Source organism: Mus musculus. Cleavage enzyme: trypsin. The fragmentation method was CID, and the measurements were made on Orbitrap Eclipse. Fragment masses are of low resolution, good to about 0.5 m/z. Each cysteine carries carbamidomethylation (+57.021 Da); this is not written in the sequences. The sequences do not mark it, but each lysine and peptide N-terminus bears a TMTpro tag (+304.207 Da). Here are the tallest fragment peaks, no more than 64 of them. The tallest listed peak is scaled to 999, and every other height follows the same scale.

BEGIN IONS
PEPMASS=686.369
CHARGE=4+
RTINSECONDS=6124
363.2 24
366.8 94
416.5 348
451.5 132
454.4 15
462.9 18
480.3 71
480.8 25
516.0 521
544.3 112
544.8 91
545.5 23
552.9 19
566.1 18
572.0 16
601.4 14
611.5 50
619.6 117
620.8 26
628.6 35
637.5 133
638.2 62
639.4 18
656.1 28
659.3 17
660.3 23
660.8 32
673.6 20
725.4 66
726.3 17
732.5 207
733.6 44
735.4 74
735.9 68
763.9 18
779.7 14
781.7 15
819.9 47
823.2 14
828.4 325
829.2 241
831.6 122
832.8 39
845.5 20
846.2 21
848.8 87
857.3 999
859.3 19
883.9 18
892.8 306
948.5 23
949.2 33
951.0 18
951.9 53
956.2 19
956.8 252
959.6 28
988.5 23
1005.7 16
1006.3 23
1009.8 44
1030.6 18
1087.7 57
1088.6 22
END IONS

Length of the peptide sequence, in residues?
It has 20 residues.

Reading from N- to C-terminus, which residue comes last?
Lysine (K).

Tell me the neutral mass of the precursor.
2741.447 Da, found by subtracting 1.00728 from the m/z and multiplying the difference by 4.

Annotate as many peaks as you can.
m/z 451.5: y(1)
m/z 611.5: y(2)
m/z 725.4: y(3)
m/z 637.5: y(8) 2+
m/z 828.4: y(11) 2+
m/z 857.3: y(12) 2+
m/z 892.8: y(13) 2+
m/z 956.8: y(14) 2+
m/z 1006.3: y(15) 2+
m/z 619.6: b(4)
m/z 732.5: b(5)
m/z 366.8: b(5) 2+
m/z 831.6: b(6)
m/z 416.5: b(6) 2+
m/z 959.6: b(7)
m/z 516.0: b(8) 2+
m/z 1087.7: b(9)
m/z 1009.8: b(17) 2+
m/z 620.8: b(4) isotope
m/z 726.3: y(3) isotope
m/z 733.6: b(5) isotope
m/z 1088.6: b(9) isotope

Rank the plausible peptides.
AGSVLVQAGPWVGYEQANCK
Conf.: 0.99